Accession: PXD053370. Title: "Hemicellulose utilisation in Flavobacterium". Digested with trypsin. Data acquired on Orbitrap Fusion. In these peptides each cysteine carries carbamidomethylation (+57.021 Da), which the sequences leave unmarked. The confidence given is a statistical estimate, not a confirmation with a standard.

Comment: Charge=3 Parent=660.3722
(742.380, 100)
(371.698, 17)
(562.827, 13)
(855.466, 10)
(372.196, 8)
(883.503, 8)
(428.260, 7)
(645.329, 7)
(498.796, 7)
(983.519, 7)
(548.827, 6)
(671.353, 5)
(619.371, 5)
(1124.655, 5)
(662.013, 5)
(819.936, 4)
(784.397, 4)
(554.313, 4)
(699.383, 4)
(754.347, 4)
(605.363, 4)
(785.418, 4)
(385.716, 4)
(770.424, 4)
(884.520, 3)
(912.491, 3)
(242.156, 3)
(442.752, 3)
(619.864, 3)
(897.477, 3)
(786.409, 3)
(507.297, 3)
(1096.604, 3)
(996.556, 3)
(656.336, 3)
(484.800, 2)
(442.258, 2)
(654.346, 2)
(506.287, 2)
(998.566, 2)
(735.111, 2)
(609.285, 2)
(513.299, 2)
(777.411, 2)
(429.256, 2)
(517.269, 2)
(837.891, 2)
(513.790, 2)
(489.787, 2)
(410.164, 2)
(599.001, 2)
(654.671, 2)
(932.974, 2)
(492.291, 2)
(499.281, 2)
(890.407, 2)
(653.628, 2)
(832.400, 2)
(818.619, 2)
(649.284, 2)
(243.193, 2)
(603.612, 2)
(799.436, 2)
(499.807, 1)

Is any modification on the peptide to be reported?
Yes. The peptide carries the following: oxidation on M7.

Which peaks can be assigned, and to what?
371.70: y6^2, 385.72: b8^2, 442.26: b9^2, 489.79: b10-H2O^2, 498.80: b10^2, 517.27: y4, 554.31: b11-NH3^2, 562.83: b11^2, 605.36: y10^2, 619.37: b12^2, 645.33: y5, 699.38: b7, 742.38: y6, 770.42: b8, 819.94: y15^2, 855.47: y7, 883.50: b9, 983.52: y8, 1096.60: y9, 1124.66: b11

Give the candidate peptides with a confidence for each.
{"VLKPGGM[+15.9949]AILQIPQDLNR": "98%"}

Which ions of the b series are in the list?
b7, b8, b9, b10, b11 and b12.

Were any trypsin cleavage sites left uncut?
No, none.

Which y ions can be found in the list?
y4, y5, y6, y7, y8, y9, y10 and y15.

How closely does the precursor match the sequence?
From the calculated m/z, 660.3751, an error of -4.3 ppm follows.